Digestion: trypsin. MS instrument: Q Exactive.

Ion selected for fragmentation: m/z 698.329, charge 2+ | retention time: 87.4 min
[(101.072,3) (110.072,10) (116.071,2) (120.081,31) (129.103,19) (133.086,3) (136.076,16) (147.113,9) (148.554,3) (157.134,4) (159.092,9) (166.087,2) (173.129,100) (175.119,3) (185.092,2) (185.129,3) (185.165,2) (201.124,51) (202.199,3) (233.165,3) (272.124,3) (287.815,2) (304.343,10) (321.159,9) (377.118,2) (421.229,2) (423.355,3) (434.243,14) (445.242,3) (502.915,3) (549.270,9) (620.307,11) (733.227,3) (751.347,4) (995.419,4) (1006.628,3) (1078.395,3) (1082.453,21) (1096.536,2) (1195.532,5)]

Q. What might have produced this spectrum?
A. {"SILSDEMADLCAK": 0.99}

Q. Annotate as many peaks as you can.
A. a2 at 173.13; b2 at 201.12; y10 at 1082.45; y1-H2O at 129.10; y4 at 434.24; y6 at 620.31; y5 at 549.27; y1 at 147.11; y3 at 321.16; y11 at 1195.53; y7 at 751.35; y9 at 995.42

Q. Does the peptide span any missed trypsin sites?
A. No site was missed.

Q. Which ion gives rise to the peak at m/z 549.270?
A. The ion at m/z 549.270 is y5, corresponding to the last 5 residues (DLCAK), charge 1+.